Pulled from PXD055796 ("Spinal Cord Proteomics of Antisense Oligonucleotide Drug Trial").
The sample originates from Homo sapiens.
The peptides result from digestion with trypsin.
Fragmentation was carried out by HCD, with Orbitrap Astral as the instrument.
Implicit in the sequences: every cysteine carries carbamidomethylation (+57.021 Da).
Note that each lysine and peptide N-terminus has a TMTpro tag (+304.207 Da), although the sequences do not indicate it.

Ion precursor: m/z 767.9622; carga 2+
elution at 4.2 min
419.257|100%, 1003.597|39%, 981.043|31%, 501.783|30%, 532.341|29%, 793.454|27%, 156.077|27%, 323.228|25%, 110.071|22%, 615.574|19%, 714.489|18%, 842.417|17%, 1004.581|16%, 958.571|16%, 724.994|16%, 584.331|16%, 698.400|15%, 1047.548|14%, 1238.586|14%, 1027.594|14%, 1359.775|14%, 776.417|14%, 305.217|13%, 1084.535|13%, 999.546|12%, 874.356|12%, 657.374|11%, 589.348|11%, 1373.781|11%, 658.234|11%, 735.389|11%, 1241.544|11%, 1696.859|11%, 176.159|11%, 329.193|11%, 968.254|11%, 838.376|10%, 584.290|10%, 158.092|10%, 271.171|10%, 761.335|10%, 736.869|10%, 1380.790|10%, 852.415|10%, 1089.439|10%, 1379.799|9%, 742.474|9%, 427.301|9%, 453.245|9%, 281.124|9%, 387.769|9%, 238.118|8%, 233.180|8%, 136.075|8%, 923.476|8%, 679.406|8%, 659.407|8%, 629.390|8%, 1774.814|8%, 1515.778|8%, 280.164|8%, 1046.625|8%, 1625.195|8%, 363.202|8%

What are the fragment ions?
679.406 -> y4 | 793.454 -> y5 | 1003.597 -> y7 | 419.257 -> b1 | 532.341 -> b2 | 629.390 -> b3 | 742.474 -> b4 | 1027.594 -> b7 | 776.417 -> y5-NH3 | 305.217 -> whole tag

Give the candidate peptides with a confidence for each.
NLPINGNGK
P(correct): 0.99

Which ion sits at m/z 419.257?
The peak at m/z 419.257 is assigned to b1, which represents the first residue (N), charge 1+.

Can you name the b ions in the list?
b1, b2, b3, b4 and b7.

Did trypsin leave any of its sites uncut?
No site was missed.